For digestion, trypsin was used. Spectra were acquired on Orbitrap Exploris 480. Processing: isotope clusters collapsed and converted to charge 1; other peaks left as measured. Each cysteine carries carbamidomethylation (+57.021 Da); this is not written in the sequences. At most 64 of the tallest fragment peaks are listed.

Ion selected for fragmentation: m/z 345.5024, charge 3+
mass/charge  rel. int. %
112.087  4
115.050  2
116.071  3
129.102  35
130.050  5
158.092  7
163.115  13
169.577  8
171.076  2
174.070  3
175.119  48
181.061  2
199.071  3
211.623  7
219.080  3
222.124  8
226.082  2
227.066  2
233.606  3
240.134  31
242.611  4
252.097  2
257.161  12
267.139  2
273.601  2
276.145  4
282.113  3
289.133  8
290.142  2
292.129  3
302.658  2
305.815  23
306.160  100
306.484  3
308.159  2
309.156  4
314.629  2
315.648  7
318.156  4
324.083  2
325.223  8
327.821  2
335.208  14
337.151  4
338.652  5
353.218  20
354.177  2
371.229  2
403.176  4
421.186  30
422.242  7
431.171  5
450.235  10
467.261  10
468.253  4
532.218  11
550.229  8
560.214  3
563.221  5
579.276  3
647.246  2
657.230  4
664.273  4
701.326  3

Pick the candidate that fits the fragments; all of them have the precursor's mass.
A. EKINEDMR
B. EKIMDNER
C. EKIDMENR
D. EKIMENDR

The answer is A, EKINEDMR.

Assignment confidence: 99%
Matched peaks: 175.12 = y1, 306.16 = y2, 421.19 = y3, 550.23 = y4, 664.27 = y5, 371.23 = b3, 158.09 = y1-NH3, 289.13 = y2-NH3, 403.18 = y3-H2O, 532.22 = y4-H2O, 647.25 = y5-NH3, 240.13 = b2-H2O, 353.22 = b3-H2O, 467.26 = b4-H2O, 112.09 = imm. R-NH3